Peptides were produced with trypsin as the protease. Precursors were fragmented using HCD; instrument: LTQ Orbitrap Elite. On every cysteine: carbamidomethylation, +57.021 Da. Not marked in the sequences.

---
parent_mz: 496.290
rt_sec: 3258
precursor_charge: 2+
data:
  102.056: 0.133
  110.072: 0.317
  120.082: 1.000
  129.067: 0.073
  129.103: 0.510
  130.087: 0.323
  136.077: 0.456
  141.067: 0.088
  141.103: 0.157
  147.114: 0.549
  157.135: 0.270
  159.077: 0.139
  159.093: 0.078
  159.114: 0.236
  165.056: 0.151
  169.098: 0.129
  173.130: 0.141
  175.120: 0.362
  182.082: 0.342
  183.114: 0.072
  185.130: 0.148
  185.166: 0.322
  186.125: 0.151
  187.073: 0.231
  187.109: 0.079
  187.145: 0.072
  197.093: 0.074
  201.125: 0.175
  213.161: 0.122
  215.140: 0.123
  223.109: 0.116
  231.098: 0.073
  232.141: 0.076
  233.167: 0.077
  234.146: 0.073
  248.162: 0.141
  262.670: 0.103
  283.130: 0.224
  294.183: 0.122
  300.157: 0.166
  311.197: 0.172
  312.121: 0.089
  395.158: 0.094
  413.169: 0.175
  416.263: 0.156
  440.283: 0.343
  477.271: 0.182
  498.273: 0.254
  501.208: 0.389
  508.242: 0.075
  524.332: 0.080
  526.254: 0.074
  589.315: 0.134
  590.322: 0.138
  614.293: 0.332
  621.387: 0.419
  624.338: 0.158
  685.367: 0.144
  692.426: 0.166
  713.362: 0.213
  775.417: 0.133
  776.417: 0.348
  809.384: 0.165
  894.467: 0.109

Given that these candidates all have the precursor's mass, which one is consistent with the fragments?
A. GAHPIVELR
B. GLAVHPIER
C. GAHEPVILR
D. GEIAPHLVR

Answer: D
Per candidate, the matched b and y ions number 2 for A, 1 for B, 2 for C and 8 for D.

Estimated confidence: almost certain, 98%
Fragment matches:
* 175.120 = y1
* 524.332 = y4
* 262.670 = y4++
* 621.387 = y5
* 311.197 = y5++
* 692.426 = y6
* 187.073 = b2
* 300.157 = b3
* 159.077 = a2
* 102.056 = immonium E
* 110.072 = immonium H